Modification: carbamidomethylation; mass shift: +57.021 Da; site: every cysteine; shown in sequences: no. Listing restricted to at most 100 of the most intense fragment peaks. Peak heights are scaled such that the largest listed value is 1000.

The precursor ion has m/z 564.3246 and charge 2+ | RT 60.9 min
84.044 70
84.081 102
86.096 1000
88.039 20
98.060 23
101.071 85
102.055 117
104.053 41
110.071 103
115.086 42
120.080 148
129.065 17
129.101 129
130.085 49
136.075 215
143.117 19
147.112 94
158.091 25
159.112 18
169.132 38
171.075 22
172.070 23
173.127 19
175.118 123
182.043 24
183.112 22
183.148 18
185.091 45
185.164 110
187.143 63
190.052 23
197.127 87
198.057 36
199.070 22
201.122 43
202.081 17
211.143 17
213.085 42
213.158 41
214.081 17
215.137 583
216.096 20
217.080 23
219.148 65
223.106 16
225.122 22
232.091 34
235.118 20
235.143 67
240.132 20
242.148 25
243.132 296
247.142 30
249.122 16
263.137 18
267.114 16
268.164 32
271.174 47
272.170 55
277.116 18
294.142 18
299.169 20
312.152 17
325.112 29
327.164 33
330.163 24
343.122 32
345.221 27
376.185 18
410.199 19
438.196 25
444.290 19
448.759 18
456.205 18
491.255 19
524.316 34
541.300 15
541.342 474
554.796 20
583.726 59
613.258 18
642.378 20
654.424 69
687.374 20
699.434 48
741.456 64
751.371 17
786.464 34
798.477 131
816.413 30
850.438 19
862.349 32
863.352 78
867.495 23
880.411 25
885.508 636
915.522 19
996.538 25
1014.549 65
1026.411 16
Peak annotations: {"175.118": "y1", "345.221": "y3", "444.290": "y4", "541.342": "y5", "271.174": "y5(2+)", "654.424": "y6", "741.456": "y7", "798.477": "y8", "885.508": "y9", "1014.549": "y10", "243.132": "b2", "330.163": "b3", "158.091": "y1-NH3", "524.316": "y5-NH3", "867.495": "y9-H2O", "996.538": "y10-H2O", "225.122": "b2-H2O", "312.152": "b3-H2O", "456.205": "b5-H2O", "215.137": "a2", "169.132": "internal PV-CO", "173.127": "internal SL-CO", "183.112": "internal SL-H2O", "183.148": "internal LP-CO", "197.127": "internal PV", "199.070": "internal ES-H2O", "201.122": "internal SL", "211.143": "internal LP", "214.081": "internal SGS-H2O", "217.080": "internal ES", "232.091": "internal SGS", "268.164": "internal PVA", "84.044": "E-H2O immonium", "86.096": "L/I immonium", "102.055": "E immonium"}
Assignment: LESGSLPVAVR
Conf.: 99%
Modifications: none | Monoisotopic mass: 1126.6346 Da | Precursor mass error: +0.0 ppm | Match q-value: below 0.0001 | From protein: SEC24 homolog C, COPII coat complex component (sec24c, A0A671WJJ9) | Taxon: Sparus aurata | Measured neutral mass: 1126.635 Da | Order taken from the database: A9-V10

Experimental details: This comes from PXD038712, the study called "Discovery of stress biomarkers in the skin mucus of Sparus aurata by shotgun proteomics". The sample is from Sparus aurata. The sample: material: skin mucus; treatment: repeated net-handling. The proteins underwent trypsin digestion. Instrument used: Q Exactive.